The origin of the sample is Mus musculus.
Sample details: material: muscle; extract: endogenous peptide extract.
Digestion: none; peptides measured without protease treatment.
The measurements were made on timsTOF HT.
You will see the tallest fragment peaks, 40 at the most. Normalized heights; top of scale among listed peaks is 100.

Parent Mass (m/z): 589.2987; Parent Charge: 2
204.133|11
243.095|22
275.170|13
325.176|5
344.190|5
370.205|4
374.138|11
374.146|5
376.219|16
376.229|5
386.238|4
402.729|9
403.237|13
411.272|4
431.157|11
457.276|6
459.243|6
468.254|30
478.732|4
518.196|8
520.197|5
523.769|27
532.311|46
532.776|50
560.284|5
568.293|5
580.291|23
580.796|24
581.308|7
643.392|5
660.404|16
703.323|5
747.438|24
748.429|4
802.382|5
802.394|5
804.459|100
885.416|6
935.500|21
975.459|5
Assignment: [Acetyl]-AEMGSKGVTAGK (0.99)
Formula: C48H84N14O18S | Monoisotopic mass: 1176.5809 Da | Explained intensity: 84% | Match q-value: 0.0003 | Protein: Myc box-dependent-interacting protein 1 (Bin1, O08539) | Residues: 2-13 | Protein's organism: Mus musculus | Precursor neutral mass: 1176.583 Da | Order not fixed by the main ion series: G7-V8, G11-K12
Ion assignments: y2 at 204.133, y3 at 275.170, y4 at 376.219, y6 at 532.311, y7 at 660.404, y8 at 747.438, y9 at 804.459, y9^2 at 402.729, y10 at 935.500, y10^2 at 468.254, y11^2 at 532.776, b2 at 243.095, b3 at 374.138, b4 at 431.157, b5 at 518.196, b8 at 802.382, y5-H2O at 457.276, y10-H2O^2 at 459.243, y11-H2O^2 at 523.769, b9-H2O at 885.416, b10-H2O^2 at 478.732, p-H2O^2 at 580.291, int. KGVT at 386.238, p-H2O^2 isotope at 580.796